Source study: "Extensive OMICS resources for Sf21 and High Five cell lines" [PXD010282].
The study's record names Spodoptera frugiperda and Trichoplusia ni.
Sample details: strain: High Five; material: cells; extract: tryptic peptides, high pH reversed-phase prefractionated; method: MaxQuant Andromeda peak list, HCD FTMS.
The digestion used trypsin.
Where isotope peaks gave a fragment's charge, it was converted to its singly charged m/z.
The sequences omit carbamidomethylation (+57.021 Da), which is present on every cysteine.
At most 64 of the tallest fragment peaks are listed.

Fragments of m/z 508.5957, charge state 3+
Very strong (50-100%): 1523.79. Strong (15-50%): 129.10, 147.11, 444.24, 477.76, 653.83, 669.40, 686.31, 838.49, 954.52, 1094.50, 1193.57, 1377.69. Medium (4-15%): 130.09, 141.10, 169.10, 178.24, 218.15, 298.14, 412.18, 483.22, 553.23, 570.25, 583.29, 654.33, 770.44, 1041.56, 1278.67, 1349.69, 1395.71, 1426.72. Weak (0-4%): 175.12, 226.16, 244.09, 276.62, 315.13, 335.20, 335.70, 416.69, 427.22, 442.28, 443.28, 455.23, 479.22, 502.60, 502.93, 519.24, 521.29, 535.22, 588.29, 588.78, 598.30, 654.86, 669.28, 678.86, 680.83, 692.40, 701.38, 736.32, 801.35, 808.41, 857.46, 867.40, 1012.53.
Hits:
* PAENASPSTPKPAEK (confidence 0.98)
Modified residues: none
Chemical formula: C65H106N18O24
Share of listed intensity explained: 40%
Backbone bonds with an ion: 11 of 14
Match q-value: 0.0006
Protein match: Proline-, glutamic acid- and leucine-rich protein 1-like isoform X1 (LOC113497688, A0A7E5VXV9)
Protein positions: 655-669
Protein's organism: Trichoplusia ni
What each peak is:
- 129.10: y1-H2O
- 130.09: y1-NH3
- 141.10: a2
- 147.11: y1
- 169.10: b2
- 298.14: b3
- 315.13: int AEN
- 335.20: y6(2+)
- 412.18: b4
- 427.22: y4-NH3
- 444.24: y4
- 455.23: a5
- 477.76: y9(2+)
- 483.22: b5
- 502.60: prec-H2O(3+)
- 502.93: prec-NH3(3+)
- 521.29: y10(2+)
- 553.23: b6-NH3
- 570.25: b6
- 669.40: y6
- 680.83: b14-NH3(2+)
- 736.32: b8-H2O
- 770.44: y7
- 857.46: y8
- 954.52: y9
- 1041.56: y10
- 1426.72: y14